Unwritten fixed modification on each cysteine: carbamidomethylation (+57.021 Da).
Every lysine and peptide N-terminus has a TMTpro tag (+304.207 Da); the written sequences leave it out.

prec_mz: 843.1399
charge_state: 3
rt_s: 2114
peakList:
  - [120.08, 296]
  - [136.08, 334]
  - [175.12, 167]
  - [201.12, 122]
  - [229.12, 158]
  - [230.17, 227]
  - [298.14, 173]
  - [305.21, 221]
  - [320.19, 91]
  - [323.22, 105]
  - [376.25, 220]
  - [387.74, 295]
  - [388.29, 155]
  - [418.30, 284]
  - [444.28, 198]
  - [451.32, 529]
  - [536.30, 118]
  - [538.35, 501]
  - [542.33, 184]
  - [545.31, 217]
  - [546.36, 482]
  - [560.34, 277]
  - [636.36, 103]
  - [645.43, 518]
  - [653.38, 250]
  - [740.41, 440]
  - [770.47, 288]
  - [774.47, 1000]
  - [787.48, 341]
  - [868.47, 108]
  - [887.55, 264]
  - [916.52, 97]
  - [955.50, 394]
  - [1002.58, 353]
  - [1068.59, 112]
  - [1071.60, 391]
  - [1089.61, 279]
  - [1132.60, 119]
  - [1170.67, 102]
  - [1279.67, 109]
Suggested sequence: LQVELDSVTGLLSQSDSK
Certainty: 99%
Mods: only the fixed ones
Molecular formula: C97[13C]14H189N23[15N]4O38
Bond coverage: 14 of 17
Protein match: Myosin-9 (Myh9, Q8VDD5)
Observed mass: 2526.398 Da
Order not fixed by the main ion series: V8-L11
Explained peaks: 201.12 is int(VT); 229.12 is int(VE); 305.21 is whole tag; 418.30 is b_1; 451.32 is y_1; 538.35 is y_2; 546.36 is b_2; 645.43 is b_3; 653.38 is y_3; 740.41 is y_4; 774.47 is b_4; 868.47 is y_5; 887.55 is b_5; 955.50 is y_6; 1002.58 is b_6; 1068.59 is y_7; 1071.60 is b_7-H2O; 1089.61 is b_7; 1170.67 is b_8-H2O

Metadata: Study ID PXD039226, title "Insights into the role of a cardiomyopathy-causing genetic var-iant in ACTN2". Organism of origin: Mus musculus. E15.5 ventricular samples prepared and TMTpro 16-plex labelled with the EasyPep mini MS sample prep kit; LC-MS/MS on a Q Exactive HF; Proteome Discoverer 2.2 search against UniProt at 5% FDR. Sample conditions: strain: C57BL/6J; material: embryonic heart ventricle; time: embryonic day 15.5; multiplexed genotypes: wild type and homozygous Actn2 p.Met228Thr (6 each). Cleavage enzyme: trypsin. Run on Q Exactive HF.